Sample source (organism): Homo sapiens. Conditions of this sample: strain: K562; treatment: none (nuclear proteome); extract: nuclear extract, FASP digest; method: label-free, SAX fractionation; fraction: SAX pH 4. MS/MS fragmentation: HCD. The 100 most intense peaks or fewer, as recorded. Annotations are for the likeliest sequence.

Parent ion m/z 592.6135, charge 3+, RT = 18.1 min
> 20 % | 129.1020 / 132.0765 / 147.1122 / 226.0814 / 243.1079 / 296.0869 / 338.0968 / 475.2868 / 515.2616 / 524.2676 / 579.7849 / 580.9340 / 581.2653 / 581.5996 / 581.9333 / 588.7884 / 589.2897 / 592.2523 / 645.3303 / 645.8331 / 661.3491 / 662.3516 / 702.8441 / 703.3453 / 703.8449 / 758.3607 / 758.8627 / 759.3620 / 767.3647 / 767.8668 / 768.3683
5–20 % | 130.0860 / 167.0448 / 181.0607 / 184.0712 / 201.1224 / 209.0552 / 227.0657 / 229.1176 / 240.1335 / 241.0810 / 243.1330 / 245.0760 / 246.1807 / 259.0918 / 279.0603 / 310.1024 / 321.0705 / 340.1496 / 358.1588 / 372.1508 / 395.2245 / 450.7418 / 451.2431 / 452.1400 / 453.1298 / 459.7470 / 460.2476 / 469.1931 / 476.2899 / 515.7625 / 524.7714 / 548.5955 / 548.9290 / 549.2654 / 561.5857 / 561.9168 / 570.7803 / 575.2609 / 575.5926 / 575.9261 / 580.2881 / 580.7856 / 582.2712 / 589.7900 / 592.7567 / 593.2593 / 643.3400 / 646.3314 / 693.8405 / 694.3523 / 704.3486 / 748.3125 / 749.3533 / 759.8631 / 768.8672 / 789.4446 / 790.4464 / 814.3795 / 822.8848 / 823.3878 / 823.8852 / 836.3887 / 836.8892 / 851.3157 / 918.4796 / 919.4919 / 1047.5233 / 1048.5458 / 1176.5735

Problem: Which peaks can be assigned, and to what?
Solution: {"129.1020": "y1-H2O", "130.0860": "y1-NH3", "147.1122": "y1", "201.1224": "internal DL-CO", "226.0814": "b2-NH3", "227.0657": "internal ED-H2O", "229.1176": "internal DL", "241.0810": "internal EE-H2O", "243.1079": "b2", "243.1330": "internal LE", "245.0760": "internal ED", "246.1807": "y2", "259.0918": "internal EE", "340.1496": "internal EDL-H2O", "358.1588": "internal EDL", "372.1508": "b3", "395.2245": "y7^2", "450.7418": "y8-H2O^2", "451.2431": "y8-H2O^2 isotope", "459.7470": "y8^2", "460.2476": "y8^2 isotope", "475.2868": "y4", "476.2899": "y4 isotope", "515.2616": "y9-H2O^2", "515.7625": "y9-H2O^2 isotope", "524.2676": "y9^2", "524.7714": "y9^2 isotope", "579.7849": "y10-H2O^2", "580.2881": "y10-H2O^2 isotope", "580.7856": "y10-H2O^2 2nd isotope", "588.7884": "y10^2", "589.2897": "y10^2 isotope", "589.7900": "y10^2 2nd isotope", "643.3400": "y6-H2O", "645.3303": "y11^2", "645.8331": "y11^2 isotope", "646.3314": "y11^2 2nd isotope", "661.3491": "y6", "662.3516": "y6 isotope", "693.8405": "y12-H2O^2", "702.8441": "y12^2", "703.3453": "y12^2 isotope", "703.8449": "y12^2 2nd isotope", "704.3486": "y12^2 3rd isotope", "758.3607": "y13-H2O^2", "758.8627": "y13-H2O^2 isotope", "759.3620": "y13-H2O^2 2nd isotope", "759.8631": "y13-H2O^2 3rd isotope", "767.3647": "y13^2", "767.8668": "y13^2 isotope", "768.3683": "y13^2 2nd isotope", "768.8672": "y13^2 3rd isotope", "789.4446": "y7", "790.4464": "y7 isotope", "822.8848": "y14-NH3^2", "823.3878": "y14-NH3^2 isotope", "823.8852": "y14-NH3^2 2nd isotope", "918.4796": "y8", "1047.5233": "y9", "1176.5735": "y10"}

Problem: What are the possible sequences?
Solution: NQEDLEEEKGETQVK
Reliability: 0.99

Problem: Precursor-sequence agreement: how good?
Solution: Using the theoretical m/z of 592.6146, one obtains an error of -1.9 ppm.